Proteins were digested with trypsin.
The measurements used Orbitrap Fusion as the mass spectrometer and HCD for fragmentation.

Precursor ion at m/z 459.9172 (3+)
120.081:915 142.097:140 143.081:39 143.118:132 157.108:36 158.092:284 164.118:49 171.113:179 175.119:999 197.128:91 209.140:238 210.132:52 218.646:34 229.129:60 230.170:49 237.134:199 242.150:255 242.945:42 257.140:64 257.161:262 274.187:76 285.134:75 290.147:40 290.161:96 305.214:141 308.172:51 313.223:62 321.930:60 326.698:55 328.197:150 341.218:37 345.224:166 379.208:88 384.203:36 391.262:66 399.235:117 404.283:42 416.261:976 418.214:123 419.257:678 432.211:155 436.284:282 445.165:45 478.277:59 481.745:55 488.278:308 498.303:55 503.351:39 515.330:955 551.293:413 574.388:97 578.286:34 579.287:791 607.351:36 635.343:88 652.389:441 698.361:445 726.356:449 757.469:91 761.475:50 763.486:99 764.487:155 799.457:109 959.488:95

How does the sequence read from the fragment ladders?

A precursor at m/z 459.9172 with charge 3+ means a neutral mass of 1376.730 Da.

The y ions, taken from the C-terminus, build up from water plus a proton (19.018):
y1 175.119: +156.101 = R
y2 274.187: +99.068 = V
y3 345.224: +71.037 = A
y4 416.261: +71.037 = A
y5 515.330: +99.069 = V
y6 652.389: +137.059 = H
y7 799.457: +147.068 = F
y8 959.488: +160.031 = C(+57.02)
Difference between MH+ and the last y ion: 418.25 = N with the terminal +304.21

b ladder, read from the N-terminal end, beginning with a proton (1.007):
b1 419.257: +418.250 = N with the terminal +304.21
b2 579.287: +160.030 = C(+57.02)
b3 726.356: +147.069 = F

Peptide match (tmtpro)-NC(cam)FHVAAVR; calc. mass 1376.731 Da.

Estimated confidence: very high, 99%
Peak identities: 120.081 [imm(F)]; 143.081 [AA internal]; 143.118 [VA-CO internal]; 157.108 [y1-H2O]; 158.092 [y1-NH3]; 171.113 [VA internal]; 175.119 [y1]; 209.140 [HV-CO internal]; 237.134 [HV internal]; 242.150 [VAA internal]; 257.140 [FH-CO internal]; 257.161 [y2-NH3]; 274.187 [y2]; 285.134 [FH internal]; 305.214 [whole tag]; 308.172 [HVA internal]; 326.698 [y6^2]; 328.197 [y3-NH3]; 341.218 [VAAV internal]; 345.224 [y3]; 379.208 [HVAA internal]; 384.203 [FHV internal]; 391.262 [a1]; 399.235 [y4-NH3]; 416.261 [y4]; 419.257 [b1]; 432.211 [b4^2]; 445.165 [C(cam)FH internal]; 481.745 [b5^2]; 498.303 [y5-NH3]; 515.330 [y5]; 551.293 [a2]; 579.287 [b2]; 652.389 [y6]; 698.361 [a3]; 726.356 [b3]; 799.457 [y7]; 959.488 [y8]